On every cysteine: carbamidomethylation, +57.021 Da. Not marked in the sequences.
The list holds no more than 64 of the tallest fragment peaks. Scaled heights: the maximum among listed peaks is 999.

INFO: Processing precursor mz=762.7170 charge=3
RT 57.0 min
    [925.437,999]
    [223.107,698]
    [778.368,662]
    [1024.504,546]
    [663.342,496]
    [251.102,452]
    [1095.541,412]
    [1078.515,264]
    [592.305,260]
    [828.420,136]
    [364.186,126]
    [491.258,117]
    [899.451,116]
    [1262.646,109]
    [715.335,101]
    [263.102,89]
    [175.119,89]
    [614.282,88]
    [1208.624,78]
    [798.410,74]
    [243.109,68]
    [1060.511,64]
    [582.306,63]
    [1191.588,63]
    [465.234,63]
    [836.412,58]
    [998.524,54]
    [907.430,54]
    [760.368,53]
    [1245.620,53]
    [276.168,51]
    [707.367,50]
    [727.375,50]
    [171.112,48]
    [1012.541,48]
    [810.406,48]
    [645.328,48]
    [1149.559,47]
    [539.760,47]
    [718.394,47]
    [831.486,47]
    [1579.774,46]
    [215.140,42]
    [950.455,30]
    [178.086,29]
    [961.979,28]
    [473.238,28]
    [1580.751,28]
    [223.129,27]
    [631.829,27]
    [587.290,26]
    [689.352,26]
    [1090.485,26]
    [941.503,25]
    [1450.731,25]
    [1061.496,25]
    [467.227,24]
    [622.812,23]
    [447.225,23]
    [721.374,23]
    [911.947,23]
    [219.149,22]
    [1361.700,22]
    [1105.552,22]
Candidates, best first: {"SYLTK[+114.0429]EGGQIAVFDATNTTR": "99%"}
Bonds covered: 17 of 19 | Protein: 6-phosphofructo-2-kinase/fructose-2, 6-biphosphatase 3 splice variant 2 (Pfkfb3, A7UAK5) | Residues the ladder does not order: S1-Y2, N17-T18
Fragment matches:
m/z 925.437: y8+
m/z 223.107: a2+
m/z 778.368: y7+
m/z 1024.504: y9+
m/z 663.342: y6+
m/z 251.102: b2+
m/z 1095.541: y10+
m/z 1078.515: b9+
m/z 592.305: y5+
m/z 364.186: b3+
m/z 491.258: y4+
m/z 1262.646: b11+
m/z 263.102: int. FD
m/z 175.119: y1+
m/z 1208.624: y11+
m/z 243.109: int. GGQ
m/z 1060.511: b9-H2O+
m/z 1191.588: b10+
m/z 465.234: b4+
m/z 836.412: b6+
m/z 907.430: y8-H2O+
m/z 1245.620: b11-NH3+
m/z 276.168: y2+
m/z 707.367: b5+
m/z 171.112: int. AV
m/z 645.328: y6-H2O+
m/z 539.760: b9++
m/z 1579.774: y15+
m/z 215.140: int. LT
m/z 950.455: b8+
m/z 961.979: y17++
m/z 473.238: int. TK[+114.0429]E
m/z 631.829: b11++
m/z 1450.731: y14+
m/z 1061.496: b9-NH3+
m/z 622.812: b11-H2O++
m/z 447.225: b7++
m/z 1361.700: b12+

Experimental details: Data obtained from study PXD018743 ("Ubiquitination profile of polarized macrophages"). The sample comes from Mus musculus. Experimental condition: material: macrophages; treatment: lipopolysaccharide; extract: K-ε-GG ubiquitin remnant peptide enrichment. Cleavage enzyme: trypsin. Setup: Q Exactive, HCD.